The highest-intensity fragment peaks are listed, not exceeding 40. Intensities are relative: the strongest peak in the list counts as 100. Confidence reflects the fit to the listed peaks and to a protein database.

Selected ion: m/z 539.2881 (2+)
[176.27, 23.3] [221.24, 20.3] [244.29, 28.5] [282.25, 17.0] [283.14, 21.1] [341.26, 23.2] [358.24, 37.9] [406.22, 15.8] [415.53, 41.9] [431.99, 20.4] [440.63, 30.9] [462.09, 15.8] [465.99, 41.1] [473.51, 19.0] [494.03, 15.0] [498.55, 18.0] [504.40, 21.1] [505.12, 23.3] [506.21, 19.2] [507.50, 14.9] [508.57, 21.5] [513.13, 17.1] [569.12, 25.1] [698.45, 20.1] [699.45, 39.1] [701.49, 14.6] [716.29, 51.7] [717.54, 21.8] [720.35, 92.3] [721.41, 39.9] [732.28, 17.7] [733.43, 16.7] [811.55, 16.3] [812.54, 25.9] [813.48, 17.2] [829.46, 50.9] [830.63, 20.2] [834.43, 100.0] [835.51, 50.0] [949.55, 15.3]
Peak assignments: 244.29 is y2 +PK; 358.24 is y3 +N; 716.29 is y6 +SRD; 829.46 is y7 +I; 415.53 is y7^2; 465.99 is y8^2 +T; 720.35 is b6; 834.43 is b7 +N; 341.26 is y3-NH3; 221.24 is a2; 721.41 is b6 M+1; 830.63 is y7 M+1; 835.51 is b7 M+1
Call: FTISRDNPK
Assignment confidence: very high
Modifications: none | Elemental formula: C47H76N14O15 | Explained intensity: 52% | Cleavages seen: 5 of 8 | Neutral mass: 1076.562 Da

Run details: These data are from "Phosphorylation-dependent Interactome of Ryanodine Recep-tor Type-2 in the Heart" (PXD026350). The biological source of the sample is Mus musculus. Conditions of this sample: material: heart ventricle lysate; treatment: IgG isotype control antibody. The enzyme used for digestion was trypsin. Peptides were fragmented with CID and the spectra were recorded on LTQ Orbitrap Discovery. Expect fragment mass errors of up to 0.5 m/z.